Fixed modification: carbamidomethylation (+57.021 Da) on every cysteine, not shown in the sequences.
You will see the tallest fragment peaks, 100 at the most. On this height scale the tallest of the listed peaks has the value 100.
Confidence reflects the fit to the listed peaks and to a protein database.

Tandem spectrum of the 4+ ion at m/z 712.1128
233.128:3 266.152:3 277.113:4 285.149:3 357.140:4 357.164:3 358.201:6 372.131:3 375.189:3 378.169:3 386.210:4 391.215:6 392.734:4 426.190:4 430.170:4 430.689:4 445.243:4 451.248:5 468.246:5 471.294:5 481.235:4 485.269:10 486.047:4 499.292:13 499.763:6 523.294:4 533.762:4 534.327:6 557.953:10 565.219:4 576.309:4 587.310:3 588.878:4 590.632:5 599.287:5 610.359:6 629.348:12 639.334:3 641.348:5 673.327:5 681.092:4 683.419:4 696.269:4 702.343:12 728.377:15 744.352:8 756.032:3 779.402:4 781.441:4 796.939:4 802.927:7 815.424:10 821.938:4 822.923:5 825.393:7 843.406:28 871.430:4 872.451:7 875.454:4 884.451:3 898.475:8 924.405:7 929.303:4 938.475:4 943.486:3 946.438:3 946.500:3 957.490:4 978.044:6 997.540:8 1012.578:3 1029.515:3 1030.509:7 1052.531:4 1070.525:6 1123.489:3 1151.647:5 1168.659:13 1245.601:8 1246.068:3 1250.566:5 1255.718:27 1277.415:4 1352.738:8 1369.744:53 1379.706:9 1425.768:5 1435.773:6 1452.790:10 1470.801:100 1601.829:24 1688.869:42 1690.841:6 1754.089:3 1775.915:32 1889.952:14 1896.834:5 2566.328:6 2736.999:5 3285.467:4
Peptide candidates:
#1 IDKLEEDINSSMTNSTAASRPPVTLR	strong, 90%
Modified residues: none | Formula: C118H201N35O44S | Matched intensity: 50% | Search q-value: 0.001 | From protein: Poly(rC)-binding protein 1 (Pcbp1, P60335) | Position in protein: 76-101 | Precursor neutral mass: 2844.422 Da | Cleavage: one end was not made by the enzyme | Residues whose order the peaks leave open: I1-E6, A17-R26
What each peak is:
y10++	534.33
y11	1168.66
y12	1255.72
y13	1369.74
y14	1470.80
y15	1601.83
y16	1688.87
y17	1775.92
y18	1889.95
b6	728.38
b7	843.41
b9	1070.53
y4-NH3	471.29
y11-NH3	1151.65
y13-NH3	1352.74
y14-H2O	1452.79
b7-H2O	825.39
b8-H2O	938.48
b9-H2O	1052.53
int(AASR)	386.21

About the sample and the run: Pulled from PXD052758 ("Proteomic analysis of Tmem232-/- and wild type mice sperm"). The material is from Mus musculus. Sample conditions: material: sperm from caudal epididymis; time: 8 weeks old; multiplexed genotypes: Tmem232 knockout and wild type. The peptides come from proteins digested with trypsin. Source instrument: timsTOF Pro. The software merged each recognised isotope cluster into one peak at charge 1.